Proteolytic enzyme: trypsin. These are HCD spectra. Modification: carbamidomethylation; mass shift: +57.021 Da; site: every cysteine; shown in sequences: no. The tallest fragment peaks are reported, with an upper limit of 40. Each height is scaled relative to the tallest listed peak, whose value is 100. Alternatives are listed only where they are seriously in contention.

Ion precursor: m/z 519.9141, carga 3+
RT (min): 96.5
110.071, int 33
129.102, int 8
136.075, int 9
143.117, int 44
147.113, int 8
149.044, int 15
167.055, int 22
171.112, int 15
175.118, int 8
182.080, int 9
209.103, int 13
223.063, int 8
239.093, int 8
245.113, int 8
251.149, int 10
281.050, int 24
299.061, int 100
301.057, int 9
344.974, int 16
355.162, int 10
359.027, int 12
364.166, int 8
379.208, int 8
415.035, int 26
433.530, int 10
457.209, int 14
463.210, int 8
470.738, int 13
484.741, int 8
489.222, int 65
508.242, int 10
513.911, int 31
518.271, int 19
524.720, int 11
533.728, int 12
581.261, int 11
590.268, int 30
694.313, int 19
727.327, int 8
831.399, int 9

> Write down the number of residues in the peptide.
Number of residues: 14.

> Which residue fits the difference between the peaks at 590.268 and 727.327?
It works out to 137.059, which fits histidine (H) (residue mass 137.059).

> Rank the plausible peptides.
- GIAHLHSDHTPCGR (almost certain, 99%)

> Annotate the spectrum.
imm H = 110.071, a2 = 143.117, b2 = 171.112, y1 = 175.118, int AH = 209.103, y4++ = 245.113, int HL = 251.149, y6-H2O++ = 355.162, y6++ = 364.166, b4 = 379.208, y12+++ = 463.210, b9++ = 484.741, y4 = 489.222, p-H2O+++ = 513.911, y9-H2O++ = 524.720, y9++ = 533.728, y10-H2O++ = 581.261, y5 = 590.268, y12++ = 694.313, y6 = 727.327, b8 = 831.399